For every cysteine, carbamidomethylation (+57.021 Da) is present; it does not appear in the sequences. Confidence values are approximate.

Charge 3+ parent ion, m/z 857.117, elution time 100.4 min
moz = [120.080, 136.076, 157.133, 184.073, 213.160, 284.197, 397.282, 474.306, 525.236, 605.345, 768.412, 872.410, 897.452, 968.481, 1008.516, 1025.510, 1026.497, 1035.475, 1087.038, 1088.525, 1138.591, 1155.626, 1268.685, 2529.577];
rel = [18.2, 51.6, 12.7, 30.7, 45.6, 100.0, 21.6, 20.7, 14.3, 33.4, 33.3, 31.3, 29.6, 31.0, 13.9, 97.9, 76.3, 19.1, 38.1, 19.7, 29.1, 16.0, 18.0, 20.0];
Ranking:
  LVALPPNTDSFLYLGAEYMSIVR (0.99)
Chemical formula: C119H185N27O34S; Matched intensity: 71%; Bond coverage: 12 of 22; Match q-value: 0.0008; Precursor neutral mass: 2568.329 Da; Residues whose order the peaks leave open: L1-V2, P5-F11, S20-R23
Annotated peaks: y4 474.306 | y5 605.345 | y6 768.412 | y7 897.452 | y8 968.481 | y9 1025.510 | y10 1138.591 | y19^2 1087.038 | b2 213.160 | b3 284.197 | b4 397.282 | b11 1155.626 | b12 1268.685 | imm F 120.080 | imm Y 136.076

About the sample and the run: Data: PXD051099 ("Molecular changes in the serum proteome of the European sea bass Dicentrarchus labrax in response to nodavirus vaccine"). The sample comes from Dicentrarchus labrax. Sample conditions: material: blood serum. Enzyme used for proteolysis: trypsin. Note that the instrument was Orbitrap Exploris 480.